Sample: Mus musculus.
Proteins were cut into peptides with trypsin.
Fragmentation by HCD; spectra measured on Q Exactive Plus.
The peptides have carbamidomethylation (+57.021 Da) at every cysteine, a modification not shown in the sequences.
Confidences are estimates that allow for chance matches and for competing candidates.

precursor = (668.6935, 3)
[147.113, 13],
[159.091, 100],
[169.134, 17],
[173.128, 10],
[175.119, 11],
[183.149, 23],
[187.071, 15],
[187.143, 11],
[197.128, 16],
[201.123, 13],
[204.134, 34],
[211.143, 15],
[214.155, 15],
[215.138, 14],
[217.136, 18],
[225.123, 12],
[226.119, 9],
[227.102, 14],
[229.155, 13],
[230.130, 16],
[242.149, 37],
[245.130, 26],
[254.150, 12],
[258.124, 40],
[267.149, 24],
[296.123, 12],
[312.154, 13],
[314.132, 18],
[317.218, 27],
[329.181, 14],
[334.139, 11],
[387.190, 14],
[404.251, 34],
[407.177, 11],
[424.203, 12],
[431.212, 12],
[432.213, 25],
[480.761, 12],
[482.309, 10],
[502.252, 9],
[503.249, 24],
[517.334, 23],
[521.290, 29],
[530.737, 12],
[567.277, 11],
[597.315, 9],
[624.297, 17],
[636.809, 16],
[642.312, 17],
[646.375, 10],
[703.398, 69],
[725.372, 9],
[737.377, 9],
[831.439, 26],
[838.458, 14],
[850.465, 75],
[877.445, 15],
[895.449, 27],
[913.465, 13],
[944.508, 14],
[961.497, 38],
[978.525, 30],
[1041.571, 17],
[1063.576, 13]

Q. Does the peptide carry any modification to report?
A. Negative.

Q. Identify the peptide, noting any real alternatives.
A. QLSPESLGTLQFGELSLGK - high

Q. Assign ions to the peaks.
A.
- y_8, 850.465
- y_7, 703.398
- y_9-NH3, 961.497
- b_2, 242.149
- y_4, 404.251
- y_2, 204.134
- y_9, 978.525
- y_3, 317.218
- b_9-H2O, 895.449
- y_5, 517.334
- internal SPE, 314.132
- b_6-H2O, 624.297
- b_6, 642.312
- internal TL-H2O, 197.128
- internal GE, 187.071
- a_2, 214.155
- internal PE, 227.102
- internal TL, 215.138
- b_3, 329.181
- internal ESLG, 387.190
- b_3-NH3, 312.154
- b_9, 913.465
- y_1, 147.113
- internal LS, 201.123
- internal SPE-H2O, 296.123
- y_9-H2O++, 480.761
- b_2-NH3, 225.123
- internal FGE, 334.139
- internal TL-CO, 187.143
- y_6, 646.375
- internal LS-CO, 173.128
- b_7-H2O, 737.377

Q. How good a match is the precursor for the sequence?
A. The calculated m/z comes out at 668.6931, for an error of +0.6 ppm.

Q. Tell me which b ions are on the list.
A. b2, b3, b6 and b9.